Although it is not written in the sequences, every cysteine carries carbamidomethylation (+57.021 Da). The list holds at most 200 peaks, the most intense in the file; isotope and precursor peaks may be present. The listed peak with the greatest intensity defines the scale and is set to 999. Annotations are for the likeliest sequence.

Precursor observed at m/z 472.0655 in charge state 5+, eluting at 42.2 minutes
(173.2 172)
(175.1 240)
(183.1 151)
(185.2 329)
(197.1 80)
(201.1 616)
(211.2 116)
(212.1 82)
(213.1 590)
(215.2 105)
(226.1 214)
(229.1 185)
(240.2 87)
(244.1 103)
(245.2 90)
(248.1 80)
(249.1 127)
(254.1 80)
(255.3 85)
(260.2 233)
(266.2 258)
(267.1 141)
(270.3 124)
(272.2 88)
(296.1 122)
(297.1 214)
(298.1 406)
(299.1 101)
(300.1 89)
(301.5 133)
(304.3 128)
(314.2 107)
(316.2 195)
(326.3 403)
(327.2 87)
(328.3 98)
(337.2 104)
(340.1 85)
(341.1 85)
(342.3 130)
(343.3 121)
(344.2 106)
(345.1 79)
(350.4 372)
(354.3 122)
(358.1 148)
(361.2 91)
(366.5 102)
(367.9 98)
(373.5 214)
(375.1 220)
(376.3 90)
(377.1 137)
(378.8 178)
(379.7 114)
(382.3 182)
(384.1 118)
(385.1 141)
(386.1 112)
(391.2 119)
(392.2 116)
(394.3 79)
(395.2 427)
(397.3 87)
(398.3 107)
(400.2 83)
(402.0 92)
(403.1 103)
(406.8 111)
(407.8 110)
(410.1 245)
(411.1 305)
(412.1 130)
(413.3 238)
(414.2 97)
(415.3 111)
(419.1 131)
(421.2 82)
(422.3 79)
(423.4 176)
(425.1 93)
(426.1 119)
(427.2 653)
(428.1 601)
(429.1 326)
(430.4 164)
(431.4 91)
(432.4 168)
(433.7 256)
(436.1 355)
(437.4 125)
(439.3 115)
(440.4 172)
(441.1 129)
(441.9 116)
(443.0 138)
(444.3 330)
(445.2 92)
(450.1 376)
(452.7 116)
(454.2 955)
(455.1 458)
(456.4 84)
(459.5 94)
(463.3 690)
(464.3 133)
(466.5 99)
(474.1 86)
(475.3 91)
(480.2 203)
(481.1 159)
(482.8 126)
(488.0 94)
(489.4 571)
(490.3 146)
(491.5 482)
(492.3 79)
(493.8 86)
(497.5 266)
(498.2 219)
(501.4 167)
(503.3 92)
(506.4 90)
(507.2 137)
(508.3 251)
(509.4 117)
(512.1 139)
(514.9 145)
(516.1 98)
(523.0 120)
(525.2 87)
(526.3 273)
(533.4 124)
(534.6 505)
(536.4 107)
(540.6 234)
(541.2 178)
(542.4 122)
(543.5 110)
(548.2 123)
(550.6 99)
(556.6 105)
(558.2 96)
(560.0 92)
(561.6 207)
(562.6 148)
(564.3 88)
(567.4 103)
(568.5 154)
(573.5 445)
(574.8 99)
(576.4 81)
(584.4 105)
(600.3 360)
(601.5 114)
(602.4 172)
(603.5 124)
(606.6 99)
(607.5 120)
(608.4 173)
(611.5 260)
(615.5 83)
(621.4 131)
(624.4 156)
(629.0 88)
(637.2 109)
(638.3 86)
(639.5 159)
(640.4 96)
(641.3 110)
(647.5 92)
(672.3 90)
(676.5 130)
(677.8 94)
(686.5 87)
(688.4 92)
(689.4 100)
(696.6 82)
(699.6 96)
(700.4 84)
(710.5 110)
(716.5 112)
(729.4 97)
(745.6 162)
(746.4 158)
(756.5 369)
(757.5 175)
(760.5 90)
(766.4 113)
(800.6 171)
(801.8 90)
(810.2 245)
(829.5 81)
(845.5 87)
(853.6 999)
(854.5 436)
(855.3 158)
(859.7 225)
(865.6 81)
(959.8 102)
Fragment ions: 175.1: y1 | 304.3: y2 | 432.4: y3 | 489.4: y4 | 602.4: y5 | 699.6: y6 | 350.4: y6 2+ | 756.5: y7 | 853.6: y8 | 573.5: y15 3+ | 211.2: b2 | 326.3: b3 | 439.3: b4 | 526.3: b5 | 639.5: b6 | 298.1: a3 | 688.4: b12 2+ or y12 2+ | 490.3: y4 M+1 | 757.5: y7 M+1 | 854.5: y8 M+1
Putative IDs:
1) LPDLSLVENKEHKPGPIGKER, 99%
Elemental formula: C104H174N30O32 | Backbone bonds with an ion: 13 of 20 | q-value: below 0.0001 | Neutral mass: 2355.291 Da | Order not shown by the fragments: L1-P2, V7-K13

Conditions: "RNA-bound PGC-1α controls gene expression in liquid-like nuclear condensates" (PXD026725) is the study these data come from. Origin (species): Mus musculus. Protein digestion was performed with trypsin. MS2 resolution: low (0.5 m/z tolerance).